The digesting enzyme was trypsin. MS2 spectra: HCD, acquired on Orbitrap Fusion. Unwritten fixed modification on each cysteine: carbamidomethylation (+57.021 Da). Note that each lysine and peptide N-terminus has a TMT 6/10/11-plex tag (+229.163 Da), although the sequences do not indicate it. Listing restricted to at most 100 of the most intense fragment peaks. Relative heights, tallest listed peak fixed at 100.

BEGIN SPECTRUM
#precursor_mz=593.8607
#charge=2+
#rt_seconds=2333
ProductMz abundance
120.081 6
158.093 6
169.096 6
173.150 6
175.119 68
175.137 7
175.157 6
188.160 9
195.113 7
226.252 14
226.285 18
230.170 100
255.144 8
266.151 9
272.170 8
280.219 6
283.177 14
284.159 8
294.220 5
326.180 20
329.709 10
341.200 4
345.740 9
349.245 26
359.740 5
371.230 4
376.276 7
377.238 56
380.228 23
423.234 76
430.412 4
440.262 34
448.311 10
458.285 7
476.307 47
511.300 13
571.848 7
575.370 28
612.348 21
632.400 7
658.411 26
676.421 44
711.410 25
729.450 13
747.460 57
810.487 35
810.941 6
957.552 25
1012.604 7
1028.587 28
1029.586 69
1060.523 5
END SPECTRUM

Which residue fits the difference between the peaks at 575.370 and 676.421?
The step is 101.051; threonine (T) has residue mass 101.048 and matches it.

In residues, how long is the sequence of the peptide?
9 residues in total.

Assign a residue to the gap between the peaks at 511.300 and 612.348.
Delta = 101.048; match: threonine (T) (residue mass 101.048).

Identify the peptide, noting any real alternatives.
  FVVTAPPAR, very high

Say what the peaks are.
175.119: y1
440.262: y4
511.300: y5
612.348: y6
711.410: y7
810.487: y8
377.238: b1
476.307: b2
575.370: b3
676.421: b4
747.460: b5
1012.604: b8
158.093: y1-NH3
326.180: y3-NH3
423.234: y4-NH3
658.411: b4-H2O
729.450: b5-H2O
349.245: a1
448.311: a2
169.096: int AP
195.113: int PP
266.151: int APP
371.230: int VVTA
120.081: imm F
230.170: intact tag

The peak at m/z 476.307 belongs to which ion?
m/z 476.307: b2, the first 2 residues (FV), charge 1+.

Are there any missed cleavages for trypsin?
No site was missed.